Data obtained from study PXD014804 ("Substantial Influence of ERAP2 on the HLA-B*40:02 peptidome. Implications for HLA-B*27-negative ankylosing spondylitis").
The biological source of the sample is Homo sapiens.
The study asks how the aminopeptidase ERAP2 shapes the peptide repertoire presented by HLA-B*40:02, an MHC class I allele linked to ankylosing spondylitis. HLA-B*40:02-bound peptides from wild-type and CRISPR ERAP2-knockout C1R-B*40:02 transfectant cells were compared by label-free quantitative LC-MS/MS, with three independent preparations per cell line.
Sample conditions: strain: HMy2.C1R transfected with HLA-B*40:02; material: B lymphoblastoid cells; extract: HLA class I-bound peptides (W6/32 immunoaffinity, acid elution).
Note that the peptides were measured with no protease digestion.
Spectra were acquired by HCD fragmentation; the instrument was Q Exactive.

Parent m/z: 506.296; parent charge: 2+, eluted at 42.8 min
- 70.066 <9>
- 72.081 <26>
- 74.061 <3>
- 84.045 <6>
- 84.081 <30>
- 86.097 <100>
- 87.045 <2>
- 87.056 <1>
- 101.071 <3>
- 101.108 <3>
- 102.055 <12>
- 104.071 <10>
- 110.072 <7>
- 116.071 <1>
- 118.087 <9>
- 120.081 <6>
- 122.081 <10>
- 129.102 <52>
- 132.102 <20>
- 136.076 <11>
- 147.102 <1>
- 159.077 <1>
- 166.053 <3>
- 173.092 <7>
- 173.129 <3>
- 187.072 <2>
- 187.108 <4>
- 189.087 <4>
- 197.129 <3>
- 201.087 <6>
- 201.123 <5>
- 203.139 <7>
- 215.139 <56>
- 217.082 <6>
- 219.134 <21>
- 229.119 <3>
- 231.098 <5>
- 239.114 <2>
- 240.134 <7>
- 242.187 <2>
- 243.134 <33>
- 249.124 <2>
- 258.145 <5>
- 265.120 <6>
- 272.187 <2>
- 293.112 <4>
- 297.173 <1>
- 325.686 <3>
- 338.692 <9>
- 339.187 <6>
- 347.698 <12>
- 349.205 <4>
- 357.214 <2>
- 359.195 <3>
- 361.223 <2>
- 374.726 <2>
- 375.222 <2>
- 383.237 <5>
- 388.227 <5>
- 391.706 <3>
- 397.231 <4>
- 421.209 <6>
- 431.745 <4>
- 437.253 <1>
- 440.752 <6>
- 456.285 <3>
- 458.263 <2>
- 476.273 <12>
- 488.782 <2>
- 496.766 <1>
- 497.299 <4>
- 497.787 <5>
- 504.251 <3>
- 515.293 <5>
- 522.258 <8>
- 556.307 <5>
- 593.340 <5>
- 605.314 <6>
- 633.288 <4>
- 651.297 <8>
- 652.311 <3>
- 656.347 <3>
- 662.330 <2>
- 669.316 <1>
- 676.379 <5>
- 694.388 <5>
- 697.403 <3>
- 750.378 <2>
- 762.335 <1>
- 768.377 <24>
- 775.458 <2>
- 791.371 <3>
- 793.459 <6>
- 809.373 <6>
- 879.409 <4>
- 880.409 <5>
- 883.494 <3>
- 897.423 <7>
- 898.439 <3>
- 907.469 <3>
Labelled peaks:
72.081: imm. V
74.061: imm. T
84.045: imm. E-H2O
84.081: imm. K-NH3
86.097: imm. L/I
101.108: a1
102.055: imm. E
110.072: imm. H
132.102: y1
201.123: y2-H2O
219.134: y2
240.134: b2-H2O
258.145: b2
297.173: b5++
338.692: b6-H2O++
339.187: b6-NH3++
347.698: b6++
357.214: b3
388.227: b7-H2O++
397.231: b7++
431.745: b8-H2O++
437.253: internal VVHT
440.752: b8++
456.285: b4
497.299: p-H2O++
497.787: p-NH3++
556.307: y5
593.340: b5
676.379: b6-H2O
694.388: b6
775.458: b7-H2O
793.459: b7
883.494: y8
ID: KEVVHTVSL (prob. 99%)
PTMs: none | Explained intensity: 44% | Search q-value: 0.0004 | Protein match: RuvB-like 2 (RUVBL2, Q9Y230) | Location: 236-244 | Protein's organism: Homo sapiens | Order not shown by the fragments: none